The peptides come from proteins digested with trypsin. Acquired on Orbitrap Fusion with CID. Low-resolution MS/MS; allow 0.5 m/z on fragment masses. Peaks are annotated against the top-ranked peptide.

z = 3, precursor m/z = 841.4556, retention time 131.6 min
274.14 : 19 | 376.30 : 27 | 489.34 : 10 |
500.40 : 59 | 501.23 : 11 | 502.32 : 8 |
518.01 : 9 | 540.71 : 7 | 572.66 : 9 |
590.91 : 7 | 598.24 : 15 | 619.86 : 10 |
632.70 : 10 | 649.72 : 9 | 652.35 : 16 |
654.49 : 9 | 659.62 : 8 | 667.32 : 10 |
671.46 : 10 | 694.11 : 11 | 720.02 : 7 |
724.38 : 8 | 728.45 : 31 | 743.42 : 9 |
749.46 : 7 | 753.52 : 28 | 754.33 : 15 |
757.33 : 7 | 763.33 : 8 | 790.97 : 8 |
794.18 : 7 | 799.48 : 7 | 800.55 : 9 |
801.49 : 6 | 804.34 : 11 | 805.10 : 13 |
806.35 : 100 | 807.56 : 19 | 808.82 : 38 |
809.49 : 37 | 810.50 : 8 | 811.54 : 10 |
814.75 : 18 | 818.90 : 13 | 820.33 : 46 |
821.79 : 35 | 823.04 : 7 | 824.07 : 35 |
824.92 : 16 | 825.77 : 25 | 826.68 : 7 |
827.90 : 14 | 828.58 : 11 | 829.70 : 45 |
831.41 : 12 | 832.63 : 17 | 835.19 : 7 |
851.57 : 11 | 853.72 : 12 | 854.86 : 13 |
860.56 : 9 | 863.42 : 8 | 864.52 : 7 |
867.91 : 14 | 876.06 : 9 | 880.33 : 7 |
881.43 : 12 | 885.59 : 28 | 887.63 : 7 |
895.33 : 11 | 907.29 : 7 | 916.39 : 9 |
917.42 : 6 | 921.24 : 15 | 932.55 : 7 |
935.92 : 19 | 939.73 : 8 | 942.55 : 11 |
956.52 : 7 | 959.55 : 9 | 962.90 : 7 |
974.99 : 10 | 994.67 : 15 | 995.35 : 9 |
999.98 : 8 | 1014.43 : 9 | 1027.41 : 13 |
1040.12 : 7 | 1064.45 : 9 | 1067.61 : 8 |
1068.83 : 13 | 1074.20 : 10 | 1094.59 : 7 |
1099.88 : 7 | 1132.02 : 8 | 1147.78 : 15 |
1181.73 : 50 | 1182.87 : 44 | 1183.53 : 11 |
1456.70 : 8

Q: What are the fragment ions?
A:
1181.73  y7
1182.87  y7 iso1
821.79  b9++
728.45  b8++
753.52  y4
885.59  b10++
376.30  y1
935.92  b11++
652.35  y3
754.33  y4 iso1
881.43  y5
1074.20  b13++
671.46  b7++
489.34  y2
1067.61  y6
794.18  y10++

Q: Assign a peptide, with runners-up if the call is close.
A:
1) [TMT6plex]-GYK[TMT6plex]EEEFNWQTYLK[TMT6plex], 99%